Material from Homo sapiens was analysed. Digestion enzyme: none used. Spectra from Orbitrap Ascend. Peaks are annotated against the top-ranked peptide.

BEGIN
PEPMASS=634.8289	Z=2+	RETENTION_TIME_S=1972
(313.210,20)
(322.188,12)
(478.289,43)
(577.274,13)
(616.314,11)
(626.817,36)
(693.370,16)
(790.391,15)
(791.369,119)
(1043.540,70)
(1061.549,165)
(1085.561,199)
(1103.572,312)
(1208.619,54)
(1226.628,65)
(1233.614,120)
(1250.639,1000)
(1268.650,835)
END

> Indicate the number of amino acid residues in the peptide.
The peptide has 9 residues.

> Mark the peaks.
p	1268.650
b8	1103.572
b8-H2O	1085.561
b6	791.369
y3	478.289
b4	577.274
y2	322.188

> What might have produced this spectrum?
RYQEVDRRF - confident, 99%

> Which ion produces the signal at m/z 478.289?
m/z 478.289, ion y3, the last 3 residues (RRF), charge 1+.

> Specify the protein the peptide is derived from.
YTH domain-containing protein 1 (YTHDC1, Q96MU7), residues 568 to 576.

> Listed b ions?
b4, b6 and b8.